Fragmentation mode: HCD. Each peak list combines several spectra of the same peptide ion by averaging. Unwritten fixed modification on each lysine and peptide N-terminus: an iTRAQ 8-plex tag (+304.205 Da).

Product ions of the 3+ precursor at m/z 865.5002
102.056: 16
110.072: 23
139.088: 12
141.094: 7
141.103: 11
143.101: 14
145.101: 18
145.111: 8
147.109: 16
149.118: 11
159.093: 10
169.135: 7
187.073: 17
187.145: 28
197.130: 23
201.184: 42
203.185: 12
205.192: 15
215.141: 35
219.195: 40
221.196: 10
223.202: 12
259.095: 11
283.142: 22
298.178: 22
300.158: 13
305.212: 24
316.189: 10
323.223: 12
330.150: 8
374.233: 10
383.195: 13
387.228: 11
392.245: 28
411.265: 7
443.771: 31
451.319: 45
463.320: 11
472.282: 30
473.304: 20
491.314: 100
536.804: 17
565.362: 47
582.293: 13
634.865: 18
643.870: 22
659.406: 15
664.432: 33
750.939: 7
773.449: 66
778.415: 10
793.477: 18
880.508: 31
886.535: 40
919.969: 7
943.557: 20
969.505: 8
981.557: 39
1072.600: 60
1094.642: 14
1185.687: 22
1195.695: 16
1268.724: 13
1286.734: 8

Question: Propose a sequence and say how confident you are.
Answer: SVPANIGELTLTLTSEVNK - very high

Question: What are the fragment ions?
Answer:
y1+ 451.319
y2+ 565.362
y3+ 664.432
y4+ 793.477
y5+ 880.508
y6+ 981.557
y7+ 1094.642
y8+ 1195.695
b1+ 392.245
b2+ 491.314
b4+ 659.406
b5+ 773.449
b6+ 886.535
b7+ 943.557
b8+ 1072.600
b9+ 1185.687
b10+ 1286.734
b2-H2O+ 473.304
b10-H2O+ 1268.724
a2+ 463.320
internal VP-CO 169.135
internal GE 187.073
internal LT-CO 187.145
internal VP 197.130
internal LT 215.141
internal PAN 283.142
internal TLT-H2O 298.178
internal IGE 300.158
internal TLT 316.189
internal PANIGE 582.293
imm(E) 102.056
intact tag 305.212

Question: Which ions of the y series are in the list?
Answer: y1, y2, y3, y4, y5, y6, y7 and y8.

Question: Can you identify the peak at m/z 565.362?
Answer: Ion y2+ is the peak at m/z 565.362: the last 2 residues (NK), charge 1+.

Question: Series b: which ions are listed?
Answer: b1, b2, b4, b5, b6, b7, b8, b9 and b10.